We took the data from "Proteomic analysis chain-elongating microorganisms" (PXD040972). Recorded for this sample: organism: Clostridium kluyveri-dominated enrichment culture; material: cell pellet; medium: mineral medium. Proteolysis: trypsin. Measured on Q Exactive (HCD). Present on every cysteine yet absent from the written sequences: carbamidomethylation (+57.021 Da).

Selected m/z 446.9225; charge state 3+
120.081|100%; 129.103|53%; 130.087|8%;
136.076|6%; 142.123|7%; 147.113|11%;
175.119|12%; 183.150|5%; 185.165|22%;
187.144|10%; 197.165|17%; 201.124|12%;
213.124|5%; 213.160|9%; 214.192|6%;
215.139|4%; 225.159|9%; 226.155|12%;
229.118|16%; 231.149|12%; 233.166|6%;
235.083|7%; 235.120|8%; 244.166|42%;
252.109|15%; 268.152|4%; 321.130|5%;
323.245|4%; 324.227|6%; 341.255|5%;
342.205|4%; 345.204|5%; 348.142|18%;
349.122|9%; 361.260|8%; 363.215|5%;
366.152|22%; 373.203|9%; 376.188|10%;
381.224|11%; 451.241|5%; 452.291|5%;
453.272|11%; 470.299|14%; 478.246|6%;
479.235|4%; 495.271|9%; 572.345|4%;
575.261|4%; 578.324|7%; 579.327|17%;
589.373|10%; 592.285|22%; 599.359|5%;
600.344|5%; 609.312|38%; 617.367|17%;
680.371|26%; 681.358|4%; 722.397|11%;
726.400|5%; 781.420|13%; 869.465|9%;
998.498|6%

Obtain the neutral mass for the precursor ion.
The expression (m/z − 1.00728) × 3 evaluates to 1337.746 Da.

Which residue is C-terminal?
Lysine, K.

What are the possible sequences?
1) KIVEFLNNHPK: secure

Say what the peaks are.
{"imm(F)": 120.081, "y(1)-H2O": 129.103, "y(1)-NH3": 130.087, "y(1)": 147.113, "int(IV-CO)": 185.165, "int(VE-CO)": 201.124, "int(IV)": 213.160, "a(2)": 214.192, "b(2)-NH3": 225.159, "y(2)-H2O": 226.155, "int(VE)": 229.118, "int(HP)": 235.120, "y(2)": 244.166, "int(NH)": 252.109, "b(3)-H2O": 323.245, "b(3)-NH3": 324.227, "b(3)": 341.255, "int(IVE)": 342.205, "y(3)-H2O": 363.215, "int(NNH)": 366.152, "int(VEF)": 376.188, "y(3)": 381.224, "b(4)-H2O": 452.291, "b(4)-NH3": 453.272, "b(4)": 470.299, "y(4)-NH3": 478.246, "int(LNNH)": 479.235, "y(4)": 495.271, "a(5)": 589.373, "y(5)-NH3": 592.285, "b(5)-H2O": 599.359, "b(5)-NH3": 600.344, "y(5)": 609.312, "b(5)": 617.367, "y(6)": 722.397, "y(7)": 869.465, "y(8)": 998.498}

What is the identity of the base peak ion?
m/z: 120.081 | Ion: imm(F) | Description: the immonium ion of phenylalanine

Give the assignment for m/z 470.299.
Peak at m/z 470.299, assigned b(4): the first 4 residues (KIVE), charge 1+.

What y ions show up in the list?
y1, y2, y3, y4, y5, y6, y7 and y8.